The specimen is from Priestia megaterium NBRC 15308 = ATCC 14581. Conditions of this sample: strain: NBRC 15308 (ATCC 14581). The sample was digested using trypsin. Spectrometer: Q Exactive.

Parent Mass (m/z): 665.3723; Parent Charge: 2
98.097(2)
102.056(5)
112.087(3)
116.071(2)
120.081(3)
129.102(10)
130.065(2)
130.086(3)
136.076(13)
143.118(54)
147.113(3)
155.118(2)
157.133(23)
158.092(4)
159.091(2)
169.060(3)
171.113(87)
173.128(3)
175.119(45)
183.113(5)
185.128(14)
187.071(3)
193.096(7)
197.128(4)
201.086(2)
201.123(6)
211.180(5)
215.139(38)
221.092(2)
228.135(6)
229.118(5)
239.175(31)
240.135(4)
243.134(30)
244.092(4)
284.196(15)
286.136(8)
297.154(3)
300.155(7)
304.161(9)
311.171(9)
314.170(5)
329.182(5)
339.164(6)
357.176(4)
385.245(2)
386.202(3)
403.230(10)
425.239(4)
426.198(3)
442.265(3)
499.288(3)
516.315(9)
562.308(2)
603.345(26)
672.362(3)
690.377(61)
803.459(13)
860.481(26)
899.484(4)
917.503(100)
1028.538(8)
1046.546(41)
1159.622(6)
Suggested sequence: VAIEGGLSSLVER (almost certain, 99%)
Mods: none; Calculated monoisotopic mass: 1328.7300 Da; Mass error: +0.1 ppm; Intensity explained: 82%; Bond coverage: 11 of 12; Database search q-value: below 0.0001; Neutral mass: 1328.730 Da; Residues whose order the peaks leave open: V1-A2
Fragment matches:
98.097(2) = ?
102.056(5) = immonium E
112.087(3) = immonium R-NH3
116.071(2) = ?
120.081(3) = ?
129.102(10) = ?
130.065(2) = ?
130.086(3) = ?
136.076(13) = ?
143.118(54) = a2
147.113(3) = ?
155.118(2) = ?
157.133(23) = internal AI-CO
158.092(4) = y1-NH3
159.091(2) = ?
169.060(3) = internal EG-H2O
171.113(87) = b2
173.128(3) = internal LS-CO
175.119(45) = y1
183.113(5) = internal LS-H2O
185.128(14) = internal AI
187.071(3) = internal EG
193.096(7) = ?
197.128(4) = ?
201.086(2) = ?
201.123(6) = internal LS
211.180(5) = ?
215.139(38) = internal IE-CO
221.092(2) = ?
228.135(6) = internal GGL
229.118(5) = internal VE
239.175(31) = ?
240.135(4) = ?
243.134(30) = internal IE
244.092(4) = internal EGG
284.196(15) = b3
286.136(8) = ?
297.154(3) = ?
300.155(7) = internal IEG
304.161(9) = y2
311.171(9) = ?
314.170(5) = internal AIE
329.182(5) = ?
339.164(6) = ?
357.176(4) = internal IEGG
385.245(2) = ?
386.202(3) = y3-NH3
403.230(10) = y3
425.239(4) = ?
426.198(3) = ?
442.265(3) = ?
499.288(3) = y4-NH3
516.315(9) = y4
562.308(2) = ?
603.345(26) = y5
672.362(3) = y6-H2O
690.377(61) = y6
803.459(13) = y7
860.481(26) = y8
899.484(4) = ?
917.503(100) = y9
1028.538(8) = y10-H2O
1046.546(41) = y10
1159.622(6) = y11